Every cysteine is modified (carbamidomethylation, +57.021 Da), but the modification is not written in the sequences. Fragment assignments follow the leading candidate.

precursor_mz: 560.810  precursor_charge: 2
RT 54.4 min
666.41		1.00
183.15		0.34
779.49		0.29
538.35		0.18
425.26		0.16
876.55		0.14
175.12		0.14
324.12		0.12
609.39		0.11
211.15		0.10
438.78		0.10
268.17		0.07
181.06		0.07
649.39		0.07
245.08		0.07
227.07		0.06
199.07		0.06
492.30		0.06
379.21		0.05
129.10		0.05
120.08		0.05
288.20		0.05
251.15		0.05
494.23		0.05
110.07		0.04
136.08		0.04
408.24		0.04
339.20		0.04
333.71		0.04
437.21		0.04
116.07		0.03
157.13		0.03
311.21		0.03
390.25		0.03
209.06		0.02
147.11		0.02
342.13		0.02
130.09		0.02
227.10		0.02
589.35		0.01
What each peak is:
y1: 175.12
y2: 288.20
y3: 425.26
y4: 538.35
y5: 609.39
y6: 666.41
y6 2+: 333.71
y7: 779.49
y7 2+: 390.25
y8: 876.55
y8 2+: 438.78
b2: 245.08
b3: 342.13
y3-NH3: 408.24
y6-NH3: 649.39
b2-H2O: 227.07
b3-H2O: 324.12
b4-H2O: 437.21
b5-H2O: 494.23
internal PL-CO: 183.15
internal PL: 211.15
internal IH: 251.15
internal PLG: 268.17
internal PLGA: 339.20
internal GAIH: 379.21
internal PLGAIH: 589.35
H immonium: 110.07
Assignment: EDPLGAIHLR
Reliability: 99%
Modified residues: none | Formula: C49H81N15O15 | Calculated mass: 1119.6037 Da | Intensity explained: 87% | Cleavages seen: 8 of 9 | From protein: Pleckstrin (PLEK, P08567) | Position in protein: 284-293 | Measured neutral mass: 1119.605 Da

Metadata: Sample organism: Homo sapiens. Peptides were fragmented with HCD.